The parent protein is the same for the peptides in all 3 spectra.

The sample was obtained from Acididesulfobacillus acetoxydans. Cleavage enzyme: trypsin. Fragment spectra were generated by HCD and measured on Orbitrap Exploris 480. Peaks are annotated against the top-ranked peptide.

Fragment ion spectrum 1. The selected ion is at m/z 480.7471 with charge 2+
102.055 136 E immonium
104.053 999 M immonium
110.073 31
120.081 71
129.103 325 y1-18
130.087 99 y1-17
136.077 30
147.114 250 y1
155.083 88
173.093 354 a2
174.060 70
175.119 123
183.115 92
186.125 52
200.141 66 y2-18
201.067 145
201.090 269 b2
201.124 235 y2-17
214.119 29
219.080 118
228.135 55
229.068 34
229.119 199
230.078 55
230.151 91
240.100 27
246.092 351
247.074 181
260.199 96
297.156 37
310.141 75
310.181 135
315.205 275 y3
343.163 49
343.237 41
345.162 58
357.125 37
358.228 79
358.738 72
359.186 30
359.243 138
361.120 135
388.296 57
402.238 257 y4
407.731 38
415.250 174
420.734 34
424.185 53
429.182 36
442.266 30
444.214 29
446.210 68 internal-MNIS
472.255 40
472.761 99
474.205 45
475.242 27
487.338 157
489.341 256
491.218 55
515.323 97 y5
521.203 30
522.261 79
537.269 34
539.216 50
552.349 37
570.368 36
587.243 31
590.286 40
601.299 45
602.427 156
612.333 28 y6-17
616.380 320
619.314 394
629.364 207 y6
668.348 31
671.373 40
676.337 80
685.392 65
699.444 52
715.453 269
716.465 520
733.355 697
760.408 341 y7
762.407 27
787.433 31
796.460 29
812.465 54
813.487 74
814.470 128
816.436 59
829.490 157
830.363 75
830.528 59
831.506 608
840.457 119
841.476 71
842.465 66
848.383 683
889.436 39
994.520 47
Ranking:
- AEMNISPAK (confidence 0.99)
Probable second peptide in the scan: IDGGPPDYK [z=2] - b2 229.119, y2 310.181, b4 343.163, y4 522.261, b6 537.269, y5 619.314, y6 676.337, y7 733.355, y8 848.383

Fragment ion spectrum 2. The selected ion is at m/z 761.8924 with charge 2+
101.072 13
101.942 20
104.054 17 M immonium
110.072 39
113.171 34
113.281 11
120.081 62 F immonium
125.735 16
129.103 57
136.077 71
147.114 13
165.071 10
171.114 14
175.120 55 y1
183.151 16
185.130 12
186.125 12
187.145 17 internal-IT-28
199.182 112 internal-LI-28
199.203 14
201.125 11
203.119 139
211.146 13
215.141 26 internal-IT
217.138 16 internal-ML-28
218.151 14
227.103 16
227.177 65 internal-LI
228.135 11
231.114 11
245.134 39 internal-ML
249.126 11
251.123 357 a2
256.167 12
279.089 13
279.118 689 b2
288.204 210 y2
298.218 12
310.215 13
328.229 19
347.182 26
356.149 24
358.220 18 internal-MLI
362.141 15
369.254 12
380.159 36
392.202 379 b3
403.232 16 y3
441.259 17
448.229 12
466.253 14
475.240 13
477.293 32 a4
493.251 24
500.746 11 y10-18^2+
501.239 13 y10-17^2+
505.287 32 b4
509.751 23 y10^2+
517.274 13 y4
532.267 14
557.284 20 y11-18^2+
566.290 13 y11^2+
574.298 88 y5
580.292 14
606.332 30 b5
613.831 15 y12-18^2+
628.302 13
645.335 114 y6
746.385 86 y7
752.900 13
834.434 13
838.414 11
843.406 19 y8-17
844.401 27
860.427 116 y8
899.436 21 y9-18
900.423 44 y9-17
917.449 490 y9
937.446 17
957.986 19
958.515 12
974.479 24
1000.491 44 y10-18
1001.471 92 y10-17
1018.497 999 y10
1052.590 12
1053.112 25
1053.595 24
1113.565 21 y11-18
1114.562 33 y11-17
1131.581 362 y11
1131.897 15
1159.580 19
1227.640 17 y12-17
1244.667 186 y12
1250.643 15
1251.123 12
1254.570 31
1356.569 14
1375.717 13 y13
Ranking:
- FMLITGNTAGNDLR (confidence 0.99)

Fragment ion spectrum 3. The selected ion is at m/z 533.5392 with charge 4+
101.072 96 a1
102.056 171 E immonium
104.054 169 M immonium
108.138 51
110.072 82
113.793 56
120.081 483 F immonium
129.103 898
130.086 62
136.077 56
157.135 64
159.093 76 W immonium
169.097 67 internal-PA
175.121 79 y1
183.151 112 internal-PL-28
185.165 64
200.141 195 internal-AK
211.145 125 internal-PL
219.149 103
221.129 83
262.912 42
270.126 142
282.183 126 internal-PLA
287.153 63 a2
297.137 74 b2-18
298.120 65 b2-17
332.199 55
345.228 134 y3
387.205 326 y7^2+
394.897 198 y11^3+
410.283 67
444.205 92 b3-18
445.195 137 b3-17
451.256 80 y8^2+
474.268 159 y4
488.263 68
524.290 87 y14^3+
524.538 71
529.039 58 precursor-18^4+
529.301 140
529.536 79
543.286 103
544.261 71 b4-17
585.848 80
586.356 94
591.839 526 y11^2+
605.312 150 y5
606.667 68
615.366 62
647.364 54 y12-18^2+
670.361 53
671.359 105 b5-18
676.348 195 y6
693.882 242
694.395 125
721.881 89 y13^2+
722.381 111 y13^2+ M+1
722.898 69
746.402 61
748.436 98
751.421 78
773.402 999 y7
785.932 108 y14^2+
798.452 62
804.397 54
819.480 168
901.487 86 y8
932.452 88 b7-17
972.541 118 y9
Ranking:
- QWFVKMEPLAKPAMEAVR (confidence 0.99)

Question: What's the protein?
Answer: Valine--tRNA ligase (valS, A0A8S0XA20).

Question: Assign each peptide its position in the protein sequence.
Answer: QWFVKMEPLAKPAMEAVR (368-385), FMLITGNTAGNDLR (558-571), AEMNISPAK (775-783).

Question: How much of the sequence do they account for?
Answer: Covered residues: 41/914 (4%).